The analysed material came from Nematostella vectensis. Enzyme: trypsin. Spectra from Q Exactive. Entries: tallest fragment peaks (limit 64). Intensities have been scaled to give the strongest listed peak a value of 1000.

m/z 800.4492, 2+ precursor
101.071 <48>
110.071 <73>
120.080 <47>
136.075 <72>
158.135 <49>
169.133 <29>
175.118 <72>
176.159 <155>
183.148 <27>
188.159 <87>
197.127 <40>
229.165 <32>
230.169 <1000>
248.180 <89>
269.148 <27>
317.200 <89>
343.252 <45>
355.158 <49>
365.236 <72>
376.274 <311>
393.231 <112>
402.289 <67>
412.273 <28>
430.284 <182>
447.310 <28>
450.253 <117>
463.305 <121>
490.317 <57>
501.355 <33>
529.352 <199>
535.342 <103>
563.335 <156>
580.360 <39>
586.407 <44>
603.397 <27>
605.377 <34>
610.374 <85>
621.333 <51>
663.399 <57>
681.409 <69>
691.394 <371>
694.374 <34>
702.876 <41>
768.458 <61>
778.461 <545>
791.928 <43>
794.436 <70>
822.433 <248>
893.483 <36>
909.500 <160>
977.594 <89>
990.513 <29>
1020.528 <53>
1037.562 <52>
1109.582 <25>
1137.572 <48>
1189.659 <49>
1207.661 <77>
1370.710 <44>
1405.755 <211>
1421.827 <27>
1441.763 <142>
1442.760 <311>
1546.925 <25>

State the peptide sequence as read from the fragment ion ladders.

Precursor: m/z 800.4492; charge: 2+; neutral mass: 1598.884 Da.

Starting from water plus a proton (19.018), the y series reads from the C-terminus:
y1 376.274: +357.256 = K(+229.16)
y2 463.305: +87.031 = S
y3 610.374: +147.069 = F
y4 681.409: +71.035 = A
y5 778.461: +97.052 = P
y6 909.500: +131.039 = M
y7 1037.562: +128.062 = Q
y9 1207.661: +170.099 = possibly A + V, or G + L/I
Final y -> MH+: 392.23 = Y with the terminal +229.16

Starting from a proton (1.007), the b series reads from the N-terminus:
b1 393.231: +392.224 = Y with the terminal +229.16
b2 450.253: +57.022 = G
b3 563.335: +113.082 = L/I
b4 691.394: +128.059 = Q
b5 822.433: +131.039 = M
b7 990.513: +168.080 = possibly A + P
Going from the last b ion to the whole peptide (MH+ minus water): 591.37 = an unresolved gap

Match = [+229.1629]-YGLQMPAFSK[+229.1629], mass (calc.) = 1598.890 Da. Note that the steps do not separate L from I.

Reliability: 0.99
Annotated peaks: 376.274 [y1] | 463.305 [y2] | 610.374 [y3] | 681.409 [y4] | 778.461 [y5] | 909.500 [y6] | 1037.562 [y7] | 1207.661 [y9] | 393.231 [b1] | 450.253 [b2] | 563.335 [b3] | 691.394 [b4] | 822.433 [b5] | 990.513 [b7] | 663.399 [y4-H2O] | 1020.528 [y7-NH3] | 1189.659 [y9-H2O] | 365.236 [a1] | 535.342 [a3] | 794.436 [a5] | 791.928 [parent-NH3^2] | 101.071 [imm(Q)] | 120.080 [imm(F)] | 136.075 [imm(Y)] | 230.169 [whole tag]